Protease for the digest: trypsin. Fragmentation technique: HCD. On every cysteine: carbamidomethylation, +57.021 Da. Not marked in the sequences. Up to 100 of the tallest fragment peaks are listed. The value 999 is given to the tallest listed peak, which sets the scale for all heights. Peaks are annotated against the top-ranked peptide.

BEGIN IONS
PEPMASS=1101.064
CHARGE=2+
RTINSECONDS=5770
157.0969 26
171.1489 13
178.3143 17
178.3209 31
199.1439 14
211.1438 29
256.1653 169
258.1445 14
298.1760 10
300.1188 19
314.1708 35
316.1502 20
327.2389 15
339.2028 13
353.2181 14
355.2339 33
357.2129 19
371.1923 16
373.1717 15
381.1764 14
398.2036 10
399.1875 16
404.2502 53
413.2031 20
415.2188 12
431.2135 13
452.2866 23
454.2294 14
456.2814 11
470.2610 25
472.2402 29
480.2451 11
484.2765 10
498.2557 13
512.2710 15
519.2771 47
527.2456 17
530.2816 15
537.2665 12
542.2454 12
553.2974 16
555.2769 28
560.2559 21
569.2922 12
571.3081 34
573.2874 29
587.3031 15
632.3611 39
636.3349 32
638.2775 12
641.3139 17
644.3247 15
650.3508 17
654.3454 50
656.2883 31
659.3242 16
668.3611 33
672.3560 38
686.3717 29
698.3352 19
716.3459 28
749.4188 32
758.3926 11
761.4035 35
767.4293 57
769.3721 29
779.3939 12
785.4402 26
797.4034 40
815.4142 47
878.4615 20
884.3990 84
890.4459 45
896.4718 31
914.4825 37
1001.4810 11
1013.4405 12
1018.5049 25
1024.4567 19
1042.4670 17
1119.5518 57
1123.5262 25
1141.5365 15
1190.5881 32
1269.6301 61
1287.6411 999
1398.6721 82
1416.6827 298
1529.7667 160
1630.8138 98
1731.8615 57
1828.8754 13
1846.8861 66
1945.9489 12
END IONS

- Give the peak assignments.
  157.0969 = b2 | 171.1489 = VV-CO internal | 199.1439 = VV internal | 256.1653 = b3 | 258.1445 = GTV internal | 314.1708 = VVD internal | 316.1502 = VDT internal | 327.2389 = a4 | 355.2339 = b4 | 373.1717 = DGTV internal | 398.2036 = PATQ internal | 399.1875 = EPAT internal | 404.2502 = y4 | 415.2188 = VVDT internal | 431.2135 = DTTL internal | 470.2610 = b5 | 519.2771 = y5 | 527.2456 = PATQE internal | 553.2974 = b6-H2O | 571.3081 = b6 | 632.3611 = y6 | 644.3247 = y12 2+ | 654.3454 = b7-H2O | 656.2883 = PATQEE internal | 672.3560 = b7 | 761.4035 = y7 | 767.4293 = b8-H2O | 785.4402 = b8 | 890.4459 = y8 | 896.4718 = b9-H2O | 914.4825 = b9 | 1001.4810 = y9-NH3 | 1018.5049 = y9 | 1119.5518 = y10 | 1190.5881 = y11 | 1269.6301 = y12-H2O | 1287.6411 = y12 | 1398.6721 = y13-H2O | 1416.6827 = y13 | 1529.7667 = y14 | 1630.8138 = y15 | 1731.8615 = y16 | 1828.8754 = y17-H2O | 1846.8861 = y17 | 1945.9489 = y18

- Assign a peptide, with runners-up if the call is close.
  GVVVDTTLEPATQEEIDGTVK (99%)